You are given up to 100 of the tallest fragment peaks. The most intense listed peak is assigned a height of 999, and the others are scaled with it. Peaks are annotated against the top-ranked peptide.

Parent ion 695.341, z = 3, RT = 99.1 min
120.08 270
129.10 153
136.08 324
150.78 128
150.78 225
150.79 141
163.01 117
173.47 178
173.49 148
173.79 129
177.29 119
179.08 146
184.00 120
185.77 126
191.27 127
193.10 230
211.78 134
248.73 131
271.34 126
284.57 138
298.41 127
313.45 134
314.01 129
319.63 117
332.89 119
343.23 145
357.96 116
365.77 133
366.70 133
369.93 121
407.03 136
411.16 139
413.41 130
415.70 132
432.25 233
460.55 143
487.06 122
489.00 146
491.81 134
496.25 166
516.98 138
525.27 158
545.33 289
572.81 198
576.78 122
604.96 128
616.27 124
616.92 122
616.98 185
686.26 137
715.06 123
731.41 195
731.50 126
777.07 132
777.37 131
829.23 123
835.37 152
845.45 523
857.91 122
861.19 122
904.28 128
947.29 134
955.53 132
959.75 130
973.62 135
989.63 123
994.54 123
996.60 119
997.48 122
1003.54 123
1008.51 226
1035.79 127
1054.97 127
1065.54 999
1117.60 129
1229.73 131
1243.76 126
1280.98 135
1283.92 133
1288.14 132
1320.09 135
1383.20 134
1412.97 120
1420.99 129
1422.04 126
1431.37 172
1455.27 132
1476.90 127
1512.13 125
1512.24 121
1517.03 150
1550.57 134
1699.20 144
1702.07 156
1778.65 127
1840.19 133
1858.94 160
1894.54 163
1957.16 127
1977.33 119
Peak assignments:
432.25 y_4
545.33 y_5
731.41 y_6
845.45 y_7
1008.51 y_8
1065.54 y_9
129.10 y_1-H2O
777.37 y_14-NH3 2+
120.08 b_2-H2O 2+
136.08 Y immonium
Top candidate: QKEQFSDGVGYNWIDGLK (90%)
Modified residues: none | Elemental formula: C94H138N24O30 | Theoretical neutral mass: 2083.0011 Da | Share of listed intensity explained: 21% | Bonds covered: 6 of 17 | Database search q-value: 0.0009 | Protein: Asparagine synthetase [glutamine-hydrolyzing] (CHLRE_01g004300v5, A8JG07) | Position in protein: 456-473 | Observed mass: 2083.001 Da

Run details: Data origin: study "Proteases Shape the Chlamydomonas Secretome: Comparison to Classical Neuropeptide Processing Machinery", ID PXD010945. The specimen is from Chlamydomonas reinhardtii. The sample: material: soluble secretome of mating gametes; extract: SDS-PAGE gel slice, tryptic digest. Peptides were produced with trypsin as the protease. The instrument in this experiment was Orbitrap Fusion.